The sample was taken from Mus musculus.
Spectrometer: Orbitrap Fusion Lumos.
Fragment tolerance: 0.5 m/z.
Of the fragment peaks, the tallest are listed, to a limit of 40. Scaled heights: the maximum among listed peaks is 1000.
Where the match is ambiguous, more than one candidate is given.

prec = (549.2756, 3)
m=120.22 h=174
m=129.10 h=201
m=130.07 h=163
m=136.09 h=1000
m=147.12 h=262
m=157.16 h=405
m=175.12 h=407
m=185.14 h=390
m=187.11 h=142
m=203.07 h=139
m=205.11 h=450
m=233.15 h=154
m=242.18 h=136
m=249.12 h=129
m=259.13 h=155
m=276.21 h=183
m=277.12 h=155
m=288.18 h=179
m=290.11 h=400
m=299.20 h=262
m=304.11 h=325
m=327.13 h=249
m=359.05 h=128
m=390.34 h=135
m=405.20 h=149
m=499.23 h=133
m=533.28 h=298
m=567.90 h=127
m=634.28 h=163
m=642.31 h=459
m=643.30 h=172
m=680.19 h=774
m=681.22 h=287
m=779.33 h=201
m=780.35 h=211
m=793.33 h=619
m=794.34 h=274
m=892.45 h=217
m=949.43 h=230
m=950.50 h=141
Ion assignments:
ion	m/z
y1	175.12
y2	290.11
y3	405.20
y3++	203.07
y4	533.28
y5	680.19
y6	793.33
y7	892.45
y8	949.43
y1-H2O	157.16
y5 iso1	681.22
y6 iso1	794.34
y8 iso1	950.50
Proposed peptide: (ac)-LS(ph)VKFGVLFQDDR
Confidence: firm, 99%
Error: +8.3 ppm; Intensity explained: 40%; Bonds covered: 8 of 12; Source protein: Costars family protein ABRACL (Abracl, Q4KML4); Measured neutral mass: 1644.805 Da; Residues the ladder does not order: L1-F5